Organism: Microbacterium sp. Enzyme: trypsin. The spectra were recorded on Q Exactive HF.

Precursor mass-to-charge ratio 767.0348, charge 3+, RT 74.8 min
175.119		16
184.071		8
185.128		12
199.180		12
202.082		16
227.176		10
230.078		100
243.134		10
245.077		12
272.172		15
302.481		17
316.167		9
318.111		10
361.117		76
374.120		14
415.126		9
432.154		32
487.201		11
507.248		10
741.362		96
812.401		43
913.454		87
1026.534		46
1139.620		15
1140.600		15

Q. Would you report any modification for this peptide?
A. No.

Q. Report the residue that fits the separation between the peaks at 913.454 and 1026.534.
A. The spacing of 113.080 matches leucine or isoleucine (L/I), whose residue mass is 113.084.

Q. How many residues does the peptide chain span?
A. Residue count: 21.

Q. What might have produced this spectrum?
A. {"NDMALLEDEELITAPHTSSGR": "very high"}

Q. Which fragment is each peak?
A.
b2+: 230.078
y7+: 741.362
y9+: 913.454
b3+: 361.117
y10+: 1026.534
y8+: 812.401
b4+: 432.154
y1+: 175.119
a2+: 202.082
y11+: 1139.620
int EDE: 374.120
int LL-CO: 199.180
int AL: 185.128
int ED: 245.077
int LEDE: 487.201
int LE: 243.134
int LL: 227.176
y5+: 507.248
int DMA: 318.111
b4-NH3+: 415.126
int MAL: 316.167

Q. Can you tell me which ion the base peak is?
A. m/z 230.078 corresponds to b2+, i.e. the first 2 residues (ND), charge 1+.

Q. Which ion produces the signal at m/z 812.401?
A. Peak m/z 812.401 -> y8+: the last 8 residues (APHTSSGR), charge 1+.

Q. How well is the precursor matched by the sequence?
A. Calculated m/z: 767.0339; error: +1.2 ppm.

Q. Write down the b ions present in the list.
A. b2, b3 and b4.